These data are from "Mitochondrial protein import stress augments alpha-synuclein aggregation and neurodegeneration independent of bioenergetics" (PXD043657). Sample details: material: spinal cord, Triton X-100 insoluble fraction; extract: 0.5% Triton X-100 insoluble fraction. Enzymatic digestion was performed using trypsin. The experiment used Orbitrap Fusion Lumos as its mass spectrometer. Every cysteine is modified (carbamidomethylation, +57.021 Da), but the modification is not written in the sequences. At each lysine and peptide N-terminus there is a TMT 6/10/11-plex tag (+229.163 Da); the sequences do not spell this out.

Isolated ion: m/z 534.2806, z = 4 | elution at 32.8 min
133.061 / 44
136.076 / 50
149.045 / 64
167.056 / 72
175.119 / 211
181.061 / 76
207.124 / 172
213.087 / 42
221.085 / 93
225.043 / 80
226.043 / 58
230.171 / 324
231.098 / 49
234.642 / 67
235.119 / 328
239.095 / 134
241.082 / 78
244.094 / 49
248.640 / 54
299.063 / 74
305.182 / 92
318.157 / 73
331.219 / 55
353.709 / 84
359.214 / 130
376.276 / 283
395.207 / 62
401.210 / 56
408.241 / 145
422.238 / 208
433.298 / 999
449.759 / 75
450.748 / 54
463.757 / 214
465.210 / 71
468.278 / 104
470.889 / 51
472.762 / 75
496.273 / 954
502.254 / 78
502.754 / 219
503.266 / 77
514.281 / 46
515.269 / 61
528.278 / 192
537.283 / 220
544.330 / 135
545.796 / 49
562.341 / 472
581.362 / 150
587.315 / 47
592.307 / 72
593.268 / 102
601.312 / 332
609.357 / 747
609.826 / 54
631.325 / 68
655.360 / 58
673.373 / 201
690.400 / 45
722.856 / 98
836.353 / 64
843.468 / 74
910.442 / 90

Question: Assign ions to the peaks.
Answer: 376.276 is y1, 433.298 is y2, 562.341 is y3, 690.400 is y4, 359.214 is b1, 496.273 is b2, 248.640 is b2^2, 609.357 is b3, 305.182 is b3^2, 353.709 is b4^2, 843.468 is b5, 422.238 is b5^2, 472.762 is b6^2, 537.283 is b7^2, 601.312 is b8^2, 401.210 is b8^3, 722.856 is b10^2, 544.330 is y3-18, 673.373 is y4-17, 463.757 is b6-18^2, 528.278 is b7-18^2, 592.307 is b8-18^2, 331.219 is a1, 468.278 is a2, 581.362 is a3, 207.124 is PH-28 internal, 213.087 is TE-18 internal, 231.098 is TE internal, 235.119 is PH internal, 244.094 is QD internal, 465.210 is PHTE internal, 593.268 is PHTEQ internal, 230.171 is whole tag

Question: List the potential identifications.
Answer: EHIPHTEQQDQEGK
Posterior probability: 0.99

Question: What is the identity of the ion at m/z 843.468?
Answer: m/z 843.468 is labelled b5, which refers to the first 5 residues (EHIPH), charge 1+.

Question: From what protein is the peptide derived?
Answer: SPARC-like protein 1 (Sparcl1, P70663), residues 285 to 298.